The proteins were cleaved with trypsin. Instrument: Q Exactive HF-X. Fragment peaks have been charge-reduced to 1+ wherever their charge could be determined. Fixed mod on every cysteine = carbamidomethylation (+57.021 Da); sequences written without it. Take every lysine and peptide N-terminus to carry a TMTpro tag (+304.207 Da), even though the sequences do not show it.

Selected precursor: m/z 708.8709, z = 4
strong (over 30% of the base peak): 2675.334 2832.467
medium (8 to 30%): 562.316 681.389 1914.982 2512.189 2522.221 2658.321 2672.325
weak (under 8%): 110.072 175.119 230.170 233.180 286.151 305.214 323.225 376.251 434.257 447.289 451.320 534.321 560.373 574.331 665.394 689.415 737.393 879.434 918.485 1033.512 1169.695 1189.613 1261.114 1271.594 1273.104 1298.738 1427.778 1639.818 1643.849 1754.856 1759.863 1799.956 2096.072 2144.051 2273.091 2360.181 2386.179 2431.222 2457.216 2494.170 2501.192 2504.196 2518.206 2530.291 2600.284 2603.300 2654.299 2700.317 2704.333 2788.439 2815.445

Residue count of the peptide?
19 amino acid residues.

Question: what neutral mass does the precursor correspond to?
Take the m/z, subtract 1.00728, multiply what remains by 4, and you get 2831.454 Da.

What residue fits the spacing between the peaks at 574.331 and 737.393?
For a gap of 163.062, the match is tyrosine (Y), with residue mass 163.063.

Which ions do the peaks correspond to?
y1 +R = 175.119, y5 = 574.331, y6 +Y = 737.393, y7 +K = 1169.695, y8 +E = 1298.738, y9 +E = 1427.778, y11 +SE = 1643.849, y12 +R = 1799.956, y13 +D = 1914.982, y15 +ND = 2144.051, y16 +E = 2273.091, y17 +L = 2386.179, y18 +A = 2457.216, b1 +A = 376.251, b2 +A = 447.289, b3 +L = 560.373, b4 +E = 689.415, b6 +ND = 918.485, b7 +D = 1033.512, b8 +R = 1189.613, b13 = 2096.072, b15 +YT = 2360.181, b16 +A = 2431.222, b17 +V = 2530.291, y2-NH3 = 286.151, precursor = 2832.467, cleaved tag = 305.214

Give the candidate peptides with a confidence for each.
AALENDDRSEEEKYTAVQR
Confidence: 0.99

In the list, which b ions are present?
b1, b2, b3, b4, b6, b7, b8, b13, b15, b16 and b17.

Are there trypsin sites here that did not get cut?
2: after R8 and K13.